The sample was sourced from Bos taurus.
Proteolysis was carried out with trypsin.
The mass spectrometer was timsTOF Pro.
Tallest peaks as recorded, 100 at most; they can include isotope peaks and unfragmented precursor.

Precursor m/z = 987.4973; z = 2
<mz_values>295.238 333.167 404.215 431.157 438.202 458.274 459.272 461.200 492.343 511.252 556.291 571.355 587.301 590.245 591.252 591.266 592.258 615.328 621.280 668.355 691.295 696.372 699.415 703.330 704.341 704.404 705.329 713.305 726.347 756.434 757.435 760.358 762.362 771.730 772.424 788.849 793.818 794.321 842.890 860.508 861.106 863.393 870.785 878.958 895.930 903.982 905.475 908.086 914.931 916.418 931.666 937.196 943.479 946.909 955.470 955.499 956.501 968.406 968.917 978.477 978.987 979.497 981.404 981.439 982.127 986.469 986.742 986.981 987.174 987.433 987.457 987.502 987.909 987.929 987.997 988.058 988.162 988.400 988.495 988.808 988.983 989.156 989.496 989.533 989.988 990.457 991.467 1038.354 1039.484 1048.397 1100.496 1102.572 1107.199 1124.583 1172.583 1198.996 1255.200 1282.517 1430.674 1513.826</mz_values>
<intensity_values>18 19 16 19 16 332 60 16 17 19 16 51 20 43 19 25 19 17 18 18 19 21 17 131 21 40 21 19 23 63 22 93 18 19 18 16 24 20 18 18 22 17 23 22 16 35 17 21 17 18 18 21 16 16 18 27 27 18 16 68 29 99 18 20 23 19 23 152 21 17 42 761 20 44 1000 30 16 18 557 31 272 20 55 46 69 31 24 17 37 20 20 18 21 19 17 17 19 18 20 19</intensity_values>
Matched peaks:
y4: 458.274
b6: 703.330
b7: 760.358
precursor-H2O^2+: 978.477
y7: 756.434
y5: 571.355
b5: 590.245
precursor-H2O^2+ isotope: 978.987
precursor-CH4SO^2+: 955.499
y7 isotope: 757.435
b5 isotope: 591.252
y6: 699.415
b4: 461.200
y17-NH3^2+: 943.479
Peptide: AM[Oxidation]IEEIGSELEGQIPVSR [99%]
Molecular formula: C83H140N22O31S; Monoisotopic mass: 1972.9776 Da; Error: +1.3 ppm; Cleavages seen: 8 of 17; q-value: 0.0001; Taxon: Bos taurus; Neutral mass: 1972.980 Da; Order taken from the database: A1-E4, S8-E11, P15-R18